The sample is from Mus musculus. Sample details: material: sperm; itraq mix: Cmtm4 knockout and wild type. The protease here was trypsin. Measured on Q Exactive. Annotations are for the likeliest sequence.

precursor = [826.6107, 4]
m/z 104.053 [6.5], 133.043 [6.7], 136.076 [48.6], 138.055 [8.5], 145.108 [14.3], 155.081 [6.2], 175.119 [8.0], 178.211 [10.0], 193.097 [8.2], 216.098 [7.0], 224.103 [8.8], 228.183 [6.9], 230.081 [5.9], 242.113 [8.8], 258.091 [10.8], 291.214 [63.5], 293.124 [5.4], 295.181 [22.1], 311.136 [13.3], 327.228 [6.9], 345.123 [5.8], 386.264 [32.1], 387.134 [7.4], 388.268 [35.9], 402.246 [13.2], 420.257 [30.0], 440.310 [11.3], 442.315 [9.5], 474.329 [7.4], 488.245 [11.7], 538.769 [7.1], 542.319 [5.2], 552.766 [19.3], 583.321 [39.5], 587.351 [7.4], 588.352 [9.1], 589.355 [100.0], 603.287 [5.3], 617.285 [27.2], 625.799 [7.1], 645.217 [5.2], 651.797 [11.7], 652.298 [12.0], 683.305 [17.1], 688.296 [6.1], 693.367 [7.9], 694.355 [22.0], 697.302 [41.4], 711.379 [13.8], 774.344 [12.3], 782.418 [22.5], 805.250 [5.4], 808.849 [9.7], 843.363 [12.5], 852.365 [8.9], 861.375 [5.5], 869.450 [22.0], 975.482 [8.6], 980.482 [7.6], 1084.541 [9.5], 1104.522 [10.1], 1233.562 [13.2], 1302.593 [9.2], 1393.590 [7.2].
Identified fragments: y1 291.214; y2 420.257; y3 583.321; y4 711.379; y5 782.418; y6 869.450; y8 1084.541; b2 474.329; b3 589.355; b3(2+) 295.181; b6 975.482; b6(2+) 488.245; b7 1104.522; b7(2+) 552.766; b8 1233.562; b8(2+) 617.285; b9 1393.590; b9(2+) 697.302; b11(2+) 774.344; b13(2+) 861.375; y2-H2O 402.246; y4-H2O 693.367; y4-NH3 694.355; y7-NH3 980.482; b9-H2O(2+) 688.296; b12-H2O(2+) 808.849; b13-H2O(2+) 852.365; internal PG 155.081; internal SQ 216.098; internal PGS-H2O 224.103; internal PGS 242.113; internal PC[Carbamidomethyl] 258.091; internal PC[Carbamidomethyl]E 387.134; internal PC[Carbamidomethyl]EEE 645.217; internal PC[Carbamidomethyl]EEEC[Carbamidomethyl] 805.250; immonium M 104.053; immonium C(cam) 133.043; immonium Y 136.076; whole tag 145.108
Match: [iTRAQ4plex]-GK[iTRAQ4plex]DPC[Carbamidomethyl]EEEC[Carbamidomethyl]PGSSM[Oxidation]GYMSQSAQYEK[iTRAQ4plex] (55%) / [iTRAQ4plex]-GK[iTRAQ4plex]DPC[Carbamidomethyl]EEEC[Carbamidomethyl]PGSSMGYM[Oxidation]SQSAQYEK[iTRAQ4plex] (45%)
The fragments leave the site open.